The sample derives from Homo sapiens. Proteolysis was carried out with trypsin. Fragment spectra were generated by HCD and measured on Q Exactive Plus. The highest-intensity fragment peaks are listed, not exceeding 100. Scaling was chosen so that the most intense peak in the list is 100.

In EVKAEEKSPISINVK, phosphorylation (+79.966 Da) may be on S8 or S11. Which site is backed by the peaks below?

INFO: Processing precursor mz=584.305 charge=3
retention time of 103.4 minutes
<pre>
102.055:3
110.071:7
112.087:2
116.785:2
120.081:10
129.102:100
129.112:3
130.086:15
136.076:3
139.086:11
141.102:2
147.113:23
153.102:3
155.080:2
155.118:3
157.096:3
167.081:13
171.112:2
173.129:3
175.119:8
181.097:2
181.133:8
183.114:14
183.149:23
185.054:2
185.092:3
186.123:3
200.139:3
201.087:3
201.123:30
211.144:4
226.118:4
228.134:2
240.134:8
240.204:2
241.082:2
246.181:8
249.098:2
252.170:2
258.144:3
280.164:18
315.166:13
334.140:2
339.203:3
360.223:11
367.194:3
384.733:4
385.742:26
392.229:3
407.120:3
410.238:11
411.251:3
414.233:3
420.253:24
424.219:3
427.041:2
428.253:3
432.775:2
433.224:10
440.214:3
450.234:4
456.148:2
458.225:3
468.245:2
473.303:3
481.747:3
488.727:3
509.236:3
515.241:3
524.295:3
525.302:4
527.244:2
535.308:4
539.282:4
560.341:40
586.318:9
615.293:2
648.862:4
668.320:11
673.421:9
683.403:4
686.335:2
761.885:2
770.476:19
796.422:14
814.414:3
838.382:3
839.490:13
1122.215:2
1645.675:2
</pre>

Position of the modification: S8. Written out: EVKAEEKS(ph)PISINVK. The observation of y7++ at 385.742, y5+ at 560.341 and y7+ at 770.476 is consistent with S8 and inconsistent with S11.

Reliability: high, 98%
Interpreted peaks: 102.06 is a1+ | 129.10 is y1-H2O+ | 130.09 is y1-NH3+ | 147.11 is y1+ | 183.15 is int(PI-CO) | 200.14 is int(KA) | 201.09 is int(AE) | 201.12 is a2+ | 211.14 is int(PI) | 228.13 is int(IN) | 240.13 is int(EK-H2O) | 246.18 is y2+ | 258.14 is int(EK) | 315.17 is int(SIN) | 339.20 is b3-H2O+ | 360.22 is y3+ | 385.74 is y7++ | 410.24 is b4-H2O+ | 414.23 is int(SINV) | 420.25 is y8-H3PO4++ | 428.25 is b4+ | 458.23 is int(KAEE) | 473.30 is y4+ | 525.30 is int(PISIN) | 539.28 is b5-H2O+ | 560.34 is y5+ | 648.86 is y12-H3PO4++ | 668.32 is b6-H2O+ | 673.42 is y6+ | 686.34 is b6+ | 770.48 is y7+ | 796.42 is b7-H2O+ | 839.49 is y8-H3PO4+